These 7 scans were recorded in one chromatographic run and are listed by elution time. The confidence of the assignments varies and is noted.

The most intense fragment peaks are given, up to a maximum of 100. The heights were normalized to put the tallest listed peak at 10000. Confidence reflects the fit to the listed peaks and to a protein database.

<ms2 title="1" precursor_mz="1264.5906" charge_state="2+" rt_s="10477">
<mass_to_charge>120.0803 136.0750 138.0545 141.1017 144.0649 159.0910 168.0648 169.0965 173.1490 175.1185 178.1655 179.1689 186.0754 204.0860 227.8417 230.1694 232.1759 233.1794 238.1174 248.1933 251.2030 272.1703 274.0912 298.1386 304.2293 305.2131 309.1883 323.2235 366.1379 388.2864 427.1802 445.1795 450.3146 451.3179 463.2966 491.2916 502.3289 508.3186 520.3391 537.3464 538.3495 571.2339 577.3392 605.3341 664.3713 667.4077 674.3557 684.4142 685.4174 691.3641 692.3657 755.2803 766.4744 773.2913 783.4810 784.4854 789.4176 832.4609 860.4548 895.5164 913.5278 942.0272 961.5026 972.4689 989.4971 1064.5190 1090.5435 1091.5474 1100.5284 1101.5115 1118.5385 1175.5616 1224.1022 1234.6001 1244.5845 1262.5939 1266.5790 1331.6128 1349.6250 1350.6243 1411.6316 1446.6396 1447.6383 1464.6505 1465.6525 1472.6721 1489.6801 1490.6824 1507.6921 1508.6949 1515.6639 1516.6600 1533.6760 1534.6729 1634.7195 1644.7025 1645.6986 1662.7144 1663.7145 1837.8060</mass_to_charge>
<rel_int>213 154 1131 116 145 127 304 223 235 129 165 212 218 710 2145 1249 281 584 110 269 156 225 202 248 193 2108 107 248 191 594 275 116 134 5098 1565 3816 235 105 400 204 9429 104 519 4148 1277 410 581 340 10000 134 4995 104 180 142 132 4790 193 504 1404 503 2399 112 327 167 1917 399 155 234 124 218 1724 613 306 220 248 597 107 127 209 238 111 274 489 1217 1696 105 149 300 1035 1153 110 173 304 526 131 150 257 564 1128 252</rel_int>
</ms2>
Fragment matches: 451.32 y(1), 538.35 y(2), 685.42 y(3), 784.49 y(4), 913.53 y(5), 1064.52 y(6), 1266.58 y(8), 491.29 b(1), 605.33 b(2), 692.37 b(3), 789.42 b(4), 860.45 b(5), 989.50 b(6), 1118.54 b(7), 1175.56 b(8), 1262.59 b(9), 1349.63 b(10), 1464.65 b(11), 520.34 y(2)-H2O, 667.41 y(3)-H2O, 766.47 y(4)-H2O, 895.52 y(5)-H2O, 674.36 b(3)-H2O, 972.47 b(6)-NH3, 1100.53 b(7)-H2O, 1101.51 b(7)-NH3, 1244.58 b(9)-H2O, 1331.61 b(10)-H2O, 1446.64 b(11)-H2O, 463.30 a(1), 577.34 a(2), 664.37 a(3), 832.46 a(5), 961.50 a(6), 1090.54 a(7), 1234.60 a(9), 141.10 internal PA-CO, 169.10 internal PA, 298.14 internal PAE, 427.18 internal PAEE, 571.23 internal PAEEGS, 120.08 Imm-F, 159.09 Imm-W, 305.21 whole tag, 1350.62 b(10) isotope, 1465.65 b(11) isotope
Likeliest peptide: (tmtpro)-WNSPAEEGSSDC(triox)EVFSK(tmtpro), probability 90%

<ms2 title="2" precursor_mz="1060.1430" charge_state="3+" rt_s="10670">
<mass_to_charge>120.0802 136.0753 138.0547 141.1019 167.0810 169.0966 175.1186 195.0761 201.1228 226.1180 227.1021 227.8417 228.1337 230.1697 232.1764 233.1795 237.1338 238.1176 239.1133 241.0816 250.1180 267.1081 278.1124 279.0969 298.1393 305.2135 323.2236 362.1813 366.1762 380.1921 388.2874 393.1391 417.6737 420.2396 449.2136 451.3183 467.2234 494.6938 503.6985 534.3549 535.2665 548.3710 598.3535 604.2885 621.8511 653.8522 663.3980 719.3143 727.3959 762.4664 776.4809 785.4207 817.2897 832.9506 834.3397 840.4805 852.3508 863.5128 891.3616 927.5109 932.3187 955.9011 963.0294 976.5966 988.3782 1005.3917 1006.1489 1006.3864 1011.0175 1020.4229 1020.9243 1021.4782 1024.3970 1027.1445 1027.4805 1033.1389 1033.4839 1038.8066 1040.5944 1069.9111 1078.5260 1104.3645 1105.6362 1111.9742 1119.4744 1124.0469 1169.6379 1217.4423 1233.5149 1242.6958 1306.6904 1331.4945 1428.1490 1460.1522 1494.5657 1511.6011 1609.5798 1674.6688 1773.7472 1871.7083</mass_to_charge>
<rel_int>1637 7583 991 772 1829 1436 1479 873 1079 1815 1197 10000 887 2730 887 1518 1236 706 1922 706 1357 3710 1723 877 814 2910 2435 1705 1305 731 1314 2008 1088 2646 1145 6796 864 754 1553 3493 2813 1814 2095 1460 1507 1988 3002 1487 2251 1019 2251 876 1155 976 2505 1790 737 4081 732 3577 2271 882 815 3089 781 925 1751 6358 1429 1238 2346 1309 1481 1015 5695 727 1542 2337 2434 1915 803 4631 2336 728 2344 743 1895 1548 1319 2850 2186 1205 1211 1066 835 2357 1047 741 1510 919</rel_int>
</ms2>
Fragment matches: 451.32 y(1), 598.35 y(2), 727.40 y(3), 840.48 y(4), 927.51 y(5), 1040.59 y(6), 1169.64 y(7), 1306.69 y(8), 653.85 y(8)^2, 420.24 b(1), 535.27 b(2), 817.29 b(4), 932.32 b(5), 1104.36 b(7), 1217.44 b(8), 1331.49 b(9), 1494.57 b(10), 1609.58 b(11), 1871.71 b(13), 534.35 y(2)-CH4SO, 663.40 y(3)-CH4SO, 776.48 y(4)-CH4SO, 863.51 y(5)-CH4SO, 976.60 y(6)-CH4SO, 1105.64 y(7)-CH4SO, 1242.70 y(8)-CH4SO, 621.85 y(8)-CH4SO^2, 604.29 b(3)-H3PO4, 719.31 b(4)-H3PO4, 834.34 b(5)-H3PO4, 891.36 b(6)-H3PO4, 1006.39 b(7)-H3PO4, 1119.47 b(8)-H3PO4, 1233.51 b(9)-H3PO4, 1511.60 b(11)-H3PO4, 1674.67 b(12)-H3PO4, 1773.75 b(13)-H3PO4, 955.90 b(14)-H3PO4^2, 1020.42 b(15)-H3PO4^2, 1027.14 precursor-H3PO4^3, 362.18 internal HEL-H2O, 366.18 internal VHE, 380.19 internal HEL, 393.14 internal NYD, 467.22 internal HELS, 136.08 Imm-Y, 305.21 whole tag, 1020.92 b(15)-H3PO4^2 isotope, 1027.48 precursor-H3PO4^3 isotope
Likeliest peptide: (tmtpro)-DDS(ph)DN(deam)GDINYDYVHELSLEM(ox)K(tmtpro) with an M+1 precursor, probability 90%

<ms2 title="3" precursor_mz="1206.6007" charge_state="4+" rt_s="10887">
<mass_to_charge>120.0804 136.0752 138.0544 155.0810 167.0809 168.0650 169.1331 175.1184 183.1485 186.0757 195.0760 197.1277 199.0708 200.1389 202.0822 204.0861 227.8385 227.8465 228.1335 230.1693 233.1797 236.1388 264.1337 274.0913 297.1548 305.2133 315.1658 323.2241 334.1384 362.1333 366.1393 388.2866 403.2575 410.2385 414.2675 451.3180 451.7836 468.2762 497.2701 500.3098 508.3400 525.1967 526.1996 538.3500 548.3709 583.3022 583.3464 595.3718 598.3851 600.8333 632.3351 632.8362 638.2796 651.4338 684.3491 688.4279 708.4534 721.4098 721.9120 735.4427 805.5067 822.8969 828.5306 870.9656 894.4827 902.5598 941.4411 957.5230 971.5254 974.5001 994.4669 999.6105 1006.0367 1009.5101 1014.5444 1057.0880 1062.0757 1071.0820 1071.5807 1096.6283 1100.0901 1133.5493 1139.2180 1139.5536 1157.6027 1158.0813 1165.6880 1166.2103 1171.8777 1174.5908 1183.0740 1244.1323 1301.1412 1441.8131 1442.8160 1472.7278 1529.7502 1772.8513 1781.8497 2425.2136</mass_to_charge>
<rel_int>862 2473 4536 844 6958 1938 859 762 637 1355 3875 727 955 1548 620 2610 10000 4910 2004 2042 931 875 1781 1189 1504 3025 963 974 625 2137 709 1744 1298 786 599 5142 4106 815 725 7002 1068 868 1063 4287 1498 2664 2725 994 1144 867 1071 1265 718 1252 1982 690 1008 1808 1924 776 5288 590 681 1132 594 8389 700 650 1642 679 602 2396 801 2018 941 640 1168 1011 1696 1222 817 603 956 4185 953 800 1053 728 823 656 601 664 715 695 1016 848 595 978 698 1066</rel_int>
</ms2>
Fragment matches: 451.32 y(1), 538.35 y(2), 651.43 y(3), 708.45 y(4), 805.51 y(5), 403.26 y(5)^2, 902.56 y(6), 451.78 y(6)^2, 999.61 y(7), 500.31 y(7)^2, 632.34 y(9)^2, 468.28 b(1), 583.30 b(2), 684.35 b(3), 894.48 b(5), 1009.51 b(6), 1441.81 b(7), 721.41 b(7)^2, 870.97 b(10)^2, 1014.54 b(13)^2, 1071.08 b(14)^2, 1165.69 y(9)-H3PO4, 583.35 y(9)-H3PO4^2, 1062.08 b(14)-H2O^2, 297.15 internal ISN-H2O, 315.17 internal ISN, 136.08 Imm-Y, 305.21 whole tag, 632.84 y(9)^2 isotope, 721.91 b(7)^2 isotope, 1071.58 b(14)^2 isotope, 1442.82 b(7) isotope
Likeliest peptide: (tmtpro)-YDTPIDK(tmtpro)PSDSLSIGN(deam)GDNSQQISNSDTPS(ph)PPPGLSK(tmtpro) with an M+1 precursor, probability 50% / (tmtpro)-YDTPIDK(tmtpro)PSDSLSIGNGDNSQQISN(deam)SDTPS(ph)PPPGLSK(tmtpro) with an M+1 precursor, probability 10% / (tmtpro)-YDTPIDK(tmtpro)PSDSLSIGNGDN(deam)SQQISNSDTPS(ph)PPPGLSK(tmtpro) with an M+1 precursor, probability 10% / (tmtpro)-YDTPIDK(tmtpro)PSDSLSIGNGDNSQQISNSDTPS(ph)PPPGLSK(tmtpro) with an M+2 precursor, probability 10%
Either deamidation, or the instrument picked a heavier isotope.

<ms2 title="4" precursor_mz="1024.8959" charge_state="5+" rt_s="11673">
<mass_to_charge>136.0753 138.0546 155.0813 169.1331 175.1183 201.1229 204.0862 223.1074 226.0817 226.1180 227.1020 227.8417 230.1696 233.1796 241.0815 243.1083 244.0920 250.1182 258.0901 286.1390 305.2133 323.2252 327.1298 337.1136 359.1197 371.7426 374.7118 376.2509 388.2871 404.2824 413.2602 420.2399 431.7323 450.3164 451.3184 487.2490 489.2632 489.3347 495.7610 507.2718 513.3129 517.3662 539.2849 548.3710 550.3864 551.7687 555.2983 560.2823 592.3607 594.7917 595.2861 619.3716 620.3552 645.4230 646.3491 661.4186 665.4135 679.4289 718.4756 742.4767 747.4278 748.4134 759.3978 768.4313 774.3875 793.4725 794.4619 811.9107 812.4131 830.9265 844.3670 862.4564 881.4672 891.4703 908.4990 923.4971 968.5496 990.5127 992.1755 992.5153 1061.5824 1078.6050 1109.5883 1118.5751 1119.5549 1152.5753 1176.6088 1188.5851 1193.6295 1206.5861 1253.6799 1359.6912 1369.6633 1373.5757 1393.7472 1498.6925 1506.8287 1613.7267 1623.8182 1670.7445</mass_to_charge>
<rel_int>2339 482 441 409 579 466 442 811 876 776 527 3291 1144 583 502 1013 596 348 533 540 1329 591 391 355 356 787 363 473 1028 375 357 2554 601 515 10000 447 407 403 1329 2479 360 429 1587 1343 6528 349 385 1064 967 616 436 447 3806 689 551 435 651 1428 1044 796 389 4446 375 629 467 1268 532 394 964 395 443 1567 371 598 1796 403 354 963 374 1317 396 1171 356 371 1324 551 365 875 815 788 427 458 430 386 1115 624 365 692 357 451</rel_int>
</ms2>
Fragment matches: 451.32 y(1), 550.39 y(2), 679.43 y(3), 793.47 y(4), 908.50 y(5), 1078.61 y(7), 1193.63 y(8), 1393.75 y(10), 1506.83 y(11), 420.24 b(1), 507.27 b(2), 620.36 b(3), 748.41 b(4), 862.46 b(5), 990.51 b(6), 1119.55 b(7), 661.42 y(3)-H2O, 891.47 y(5)-NH3, 1061.58 y(7)-NH3, 1176.61 y(8)-NH3, 489.26 b(2)-H2O, 1188.59 b(8)-H3PO4, 592.36 a(3), 155.08 internal GP, 201.12 internal SI, 226.08 internal NE-H2O, 243.11 internal QN, 244.09 internal NE, 258.09 internal PC(cam), 286.14 internal LDG, 359.12 internal DNE, 136.08 Imm-Y, 305.21 whole tag
Likeliest peptide: (tmtpro)-N(deam)SIQNQES(ph)YEDGPC(cam)TITSNK(tmtpro)NSDNNLLSLDGLDNEVK(tmtpro) with an M+1 precursor, probability 90%

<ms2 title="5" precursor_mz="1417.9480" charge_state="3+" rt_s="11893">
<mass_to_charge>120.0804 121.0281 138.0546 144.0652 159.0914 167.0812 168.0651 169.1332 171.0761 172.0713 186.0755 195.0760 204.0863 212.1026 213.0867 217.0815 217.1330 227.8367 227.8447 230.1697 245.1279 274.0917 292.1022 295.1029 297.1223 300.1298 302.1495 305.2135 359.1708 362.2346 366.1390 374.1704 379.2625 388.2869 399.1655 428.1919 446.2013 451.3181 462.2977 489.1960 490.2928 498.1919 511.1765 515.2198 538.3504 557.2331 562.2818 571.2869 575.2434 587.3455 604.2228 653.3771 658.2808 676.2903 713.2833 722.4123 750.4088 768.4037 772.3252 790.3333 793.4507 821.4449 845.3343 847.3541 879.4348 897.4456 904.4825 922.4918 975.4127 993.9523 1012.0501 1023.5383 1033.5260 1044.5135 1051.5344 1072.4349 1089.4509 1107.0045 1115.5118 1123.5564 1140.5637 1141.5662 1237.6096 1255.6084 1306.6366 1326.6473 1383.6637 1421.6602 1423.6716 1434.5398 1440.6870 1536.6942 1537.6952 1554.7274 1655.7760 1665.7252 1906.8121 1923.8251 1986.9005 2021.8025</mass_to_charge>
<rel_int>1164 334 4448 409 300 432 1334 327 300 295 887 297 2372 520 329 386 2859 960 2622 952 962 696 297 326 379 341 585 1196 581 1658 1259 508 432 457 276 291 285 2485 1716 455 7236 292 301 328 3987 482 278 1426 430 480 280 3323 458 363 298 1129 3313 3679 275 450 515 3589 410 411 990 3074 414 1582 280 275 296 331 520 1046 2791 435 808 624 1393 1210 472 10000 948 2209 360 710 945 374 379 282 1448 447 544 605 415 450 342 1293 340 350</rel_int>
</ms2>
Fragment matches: 451.32 y(1), 538.35 y(2), 653.38 y(3), 768.40 y(4), 897.45 y(5), 1044.51 y(6), 1141.57 y(7), 571.29 y(7)^2, 1255.61 y(8), 1326.65 y(9), 1383.66 y(10), 1440.69 y(11), 1554.73 y(12), 1655.78 y(13), 1115.51 y(19)^2, 362.23 b(1), 490.29 b(2), 587.35 b(3), 750.41 b(4), 821.44 b(5), 922.49 b(6), 1051.53 b(7), 1237.61 b(8), 2021.80 b(15), 879.43 y(5)-H2O, 1123.56 y(7)-H2O, 562.28 y(7)-H2O^2, 1423.67 y(11)-NH3, 1537.70 y(12)-NH3, 1107.00 y(19)-NH3^2, 904.48 b(6)-H2O, 1033.53 b(7)-H2O, 1306.64 b(9)-H3PO4, 1421.66 b(10)-H3PO4, 1536.69 b(11)-H3PO4, 1665.73 b(12)-H3PO4, 1923.83 b(15)-H3PO4, 462.30 a(2), 722.41 a(4), 793.45 a(5), 1023.54 a(7), 172.07 internal GN, 212.10 internal NP, 217.08 internal ES, 217.13 internal PF-CO, 245.13 internal PF, 300.13 internal NGGA, 302.15 internal PFG, 359.17 internal NPF, 374.17 internal PFE, 446.20 internal PFGGS, 489.20 internal PFED, 575.24 internal PFGGSE, 604.22 internal PFEDD, 120.08 Imm-F, 159.09 Imm-W, 305.21 whole tag
Likeliest peptide: (tmtpro)-GQPYATEWS(ph)DDESGNPFGGSETNGGANPFEDDSK(tmtpro) with an M+1 precursor, probability 98%

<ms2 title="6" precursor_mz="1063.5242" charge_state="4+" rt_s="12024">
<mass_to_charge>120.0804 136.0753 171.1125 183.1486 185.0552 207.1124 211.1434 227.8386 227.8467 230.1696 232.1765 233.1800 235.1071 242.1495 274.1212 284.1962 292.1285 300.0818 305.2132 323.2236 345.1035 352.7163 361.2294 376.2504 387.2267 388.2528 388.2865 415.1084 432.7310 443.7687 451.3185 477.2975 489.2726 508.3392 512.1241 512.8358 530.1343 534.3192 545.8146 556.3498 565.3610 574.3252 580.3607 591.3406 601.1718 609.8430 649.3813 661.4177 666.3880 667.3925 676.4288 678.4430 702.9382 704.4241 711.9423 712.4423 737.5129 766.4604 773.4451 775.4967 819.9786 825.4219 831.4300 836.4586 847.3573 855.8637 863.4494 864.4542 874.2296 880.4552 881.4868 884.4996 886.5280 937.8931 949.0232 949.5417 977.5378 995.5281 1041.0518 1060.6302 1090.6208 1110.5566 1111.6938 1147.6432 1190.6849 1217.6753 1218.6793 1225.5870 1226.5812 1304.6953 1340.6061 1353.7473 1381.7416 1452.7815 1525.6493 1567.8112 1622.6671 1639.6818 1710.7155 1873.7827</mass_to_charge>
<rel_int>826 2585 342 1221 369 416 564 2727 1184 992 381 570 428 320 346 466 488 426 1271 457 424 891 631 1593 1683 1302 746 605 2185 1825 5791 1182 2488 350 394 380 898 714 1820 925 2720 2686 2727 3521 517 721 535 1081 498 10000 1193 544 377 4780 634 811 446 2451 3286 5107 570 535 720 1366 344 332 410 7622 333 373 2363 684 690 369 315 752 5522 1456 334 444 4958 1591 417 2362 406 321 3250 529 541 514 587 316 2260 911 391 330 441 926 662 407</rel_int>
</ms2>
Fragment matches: 451.32 y(1), 565.36 y(2), 678.44 y(3), 775.50 y(4), 388.25 y(4)^2, 1060.63 y(7), 1304.70 y(9), 737.51 b(1), 512.84 b(4)^2, 1111.69 b(5), 556.35 b(5)^2, 661.42 b(7)^2, 711.94 b(8)^2, 819.98 b(10)^2, 884.50 b(11)^2, 949.02 b(12)^2, 831.43 y(12)-H2O^2, 702.94 b(8)-H2O^2, 120.08 Imm-F, 305.21 whole tag, 712.44 b(8)^2 isotope
Likeliest peptide: (tmtpro)-K(tmtpro)VTSSPITSEEES(ph)NLS(ph)NDFIDEN(deam)GLPINK(tmtpro), probability 90%

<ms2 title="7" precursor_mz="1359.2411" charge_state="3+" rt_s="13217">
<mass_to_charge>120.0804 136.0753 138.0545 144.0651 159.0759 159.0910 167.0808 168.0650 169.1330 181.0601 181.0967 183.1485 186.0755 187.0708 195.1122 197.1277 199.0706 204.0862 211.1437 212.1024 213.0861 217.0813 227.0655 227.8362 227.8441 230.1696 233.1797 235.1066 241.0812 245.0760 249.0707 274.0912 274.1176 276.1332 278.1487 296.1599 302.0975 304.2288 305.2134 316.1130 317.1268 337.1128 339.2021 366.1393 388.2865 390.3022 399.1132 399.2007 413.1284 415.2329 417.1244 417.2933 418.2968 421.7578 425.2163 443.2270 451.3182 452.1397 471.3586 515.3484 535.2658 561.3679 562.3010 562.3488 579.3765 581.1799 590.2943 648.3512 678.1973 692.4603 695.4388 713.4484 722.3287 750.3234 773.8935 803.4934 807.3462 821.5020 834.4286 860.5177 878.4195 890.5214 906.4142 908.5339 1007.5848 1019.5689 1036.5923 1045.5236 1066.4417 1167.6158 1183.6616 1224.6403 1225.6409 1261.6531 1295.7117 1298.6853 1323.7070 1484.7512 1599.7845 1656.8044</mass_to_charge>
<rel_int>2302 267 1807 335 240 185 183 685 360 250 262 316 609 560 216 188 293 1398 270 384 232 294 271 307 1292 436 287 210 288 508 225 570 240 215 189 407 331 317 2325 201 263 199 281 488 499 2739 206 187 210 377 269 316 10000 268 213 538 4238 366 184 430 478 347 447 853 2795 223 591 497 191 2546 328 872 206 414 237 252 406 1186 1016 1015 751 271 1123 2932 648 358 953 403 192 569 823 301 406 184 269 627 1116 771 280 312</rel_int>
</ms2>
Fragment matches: 451.32 y(1), 579.38 y(2), 692.46 y(3), 821.50 y(4), 908.53 y(5), 1036.59 y(6), 1183.66 y(7), 1298.69 y(8), 1484.75 y(10), 1599.78 y(11), 1656.80 y(12), 418.30 b(1), 515.35 b(2), 713.45 b(4), 860.52 b(5), 1007.58 b(6), 1167.62 b(7), 1224.64 b(8), 1323.71 b(9), 561.37 y(2)-H2O, 562.35 y(2)-NH3, 803.49 y(4)-H2O, 890.52 y(5)-H2O, 1019.57 y(6)-NH3, 695.44 b(4)-H2O, 390.30 a(1), 1295.71 a(9), 159.08 internal GE-CO, 187.07 internal GE, 195.11 internal PP, 199.07 internal SE-H2O, 217.08 internal SE, 227.07 internal DE-H2O, 245.08 internal DE, 276.13 internal FQ, 278.15 internal PPT-H2O, 296.16 internal PPT, 302.10 internal N(deam)GE, 317.13 internal C(cam)GV, 417.12 internal N(deam)GED, 443.23 internal PPTF, 590.29 internal PPTFF, 750.32 internal PPTFFC(cam), 120.08 Imm-F, 305.21 whole tag, 1225.64 b(8) isotope
Likeliest peptide: (tmtpro)-LPPTFFC(cam)GVC(cam)S(ph)DT(ph)DEDNGN(deam)GEDFQSELQK(tmtpro), probability 85%

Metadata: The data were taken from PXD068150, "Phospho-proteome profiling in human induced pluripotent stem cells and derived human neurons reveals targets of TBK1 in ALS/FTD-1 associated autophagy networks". Sample source (organism): Homo sapiens. Enzyme used for proteolysis: trypsin. The fragments were produced by HCD.